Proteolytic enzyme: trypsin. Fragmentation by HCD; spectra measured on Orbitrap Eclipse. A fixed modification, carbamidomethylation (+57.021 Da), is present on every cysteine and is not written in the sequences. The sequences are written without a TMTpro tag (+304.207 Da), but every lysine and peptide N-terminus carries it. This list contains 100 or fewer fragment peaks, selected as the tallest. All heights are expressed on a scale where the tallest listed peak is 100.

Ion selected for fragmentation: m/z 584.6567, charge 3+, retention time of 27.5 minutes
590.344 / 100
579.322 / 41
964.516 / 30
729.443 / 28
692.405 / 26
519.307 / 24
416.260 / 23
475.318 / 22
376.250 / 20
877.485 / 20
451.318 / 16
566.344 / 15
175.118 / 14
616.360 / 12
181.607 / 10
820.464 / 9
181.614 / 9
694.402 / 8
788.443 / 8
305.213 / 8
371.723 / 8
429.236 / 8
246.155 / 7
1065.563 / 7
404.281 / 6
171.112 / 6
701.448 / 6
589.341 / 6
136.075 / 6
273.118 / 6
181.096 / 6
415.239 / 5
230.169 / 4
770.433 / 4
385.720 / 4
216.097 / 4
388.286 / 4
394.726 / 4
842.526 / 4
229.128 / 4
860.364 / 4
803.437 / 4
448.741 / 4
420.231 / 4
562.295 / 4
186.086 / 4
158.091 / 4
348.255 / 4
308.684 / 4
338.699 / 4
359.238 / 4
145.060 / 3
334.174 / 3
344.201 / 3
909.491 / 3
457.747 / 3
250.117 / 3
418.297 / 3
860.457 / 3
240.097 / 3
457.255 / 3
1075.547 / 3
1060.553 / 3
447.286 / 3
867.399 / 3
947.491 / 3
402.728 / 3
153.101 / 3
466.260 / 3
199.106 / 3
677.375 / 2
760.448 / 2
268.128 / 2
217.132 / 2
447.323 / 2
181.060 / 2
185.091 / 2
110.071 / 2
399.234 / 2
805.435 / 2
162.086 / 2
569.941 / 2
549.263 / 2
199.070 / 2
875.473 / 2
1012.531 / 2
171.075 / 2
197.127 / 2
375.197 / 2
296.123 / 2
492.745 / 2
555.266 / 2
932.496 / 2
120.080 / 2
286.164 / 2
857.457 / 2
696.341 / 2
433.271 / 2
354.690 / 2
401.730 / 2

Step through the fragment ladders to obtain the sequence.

With m/z 584.6567 and charge 3+, the precursor has a neutral mass of 1750.948 Da.

Reading from the C-terminal end, the y series starts at water plus a proton (19.018):
y1 175.118: +156.100 = R
y2 246.155: +71.037 = A
y3 359.238: +113.083 = L/I
y4 416.260: +57.022 = G
y5 579.322: +163.062 = Y
y6 692.405: +113.083 = L/I
y7 820.464: +128.059 = Q
y8 877.485: +57.021 = G
y9 964.516: +87.031 = S
y10 1065.563: +101.047 = T
Remaining mass between the last y ion and MH+: 686.39 = unidentified residues

b-ion series, N-terminus onward, starting at 1.007 (a proton):
b1 376.250: +375.243 = A with the terminal +304.21
b2 475.318: +99.068 = V
b3 590.344: +115.026 = D
b5 788.443: +198.099 = a gap that could be P + T
b6 875.473: +87.030 = S
b7 932.496: +57.023 = G
b8 1060.553: +128.057 = Q

From b 590.344, y 1065.563 and the neutral mass: 97.06 = P

Match = AVDPTSGQLYGLAR, mass (calc.) = 1750.954 Da. These steps cannot tell L from I.

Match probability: 0.99
Labelled peaks:
| m/z | ion |
|---|---|
| 175.118 | y1 |
| 246.155 | y2 |
| 359.238 | y3 |
| 416.260 | y4 |
| 579.322 | y5 |
| 692.405 | y6 |
| 820.464 | y7 |
| 877.485 | y8 |
| 964.516 | y9 |
| 1065.563 | y10 |
| 376.250 | b1 |
| 475.318 | b2 |
| 590.344 | b3 |
| 788.443 | b5 |
| 875.473 | b6 |
| 932.496 | b7 |
| 1060.553 | b8 |
| 158.091 | y1-NH3 |
| 229.128 | y2-NH3 |
| 399.234 | y4-NH3 |
| 562.295 | y5-NH3 |
| 803.437 | y7-NH3 |
| 860.457 | y8-NH3 |
| 947.491 | y9-NH3 |
| 770.433 | b5-H2O |
| 857.457 | b6-H2O |
| 348.255 | a1 |
| 447.323 | a2 |
| 760.448 | a5 |
| 145.060 | internal SG |
| 171.112 | internal GL |
| 181.096 | internal PT-H2O |
| 186.086 | internal GQ |
| 199.106 | internal PT |
| 273.118 | internal SGQ |
| 334.174 | internal LYG |
| 136.075 | imm. Y |
| 305.213 | tag ion |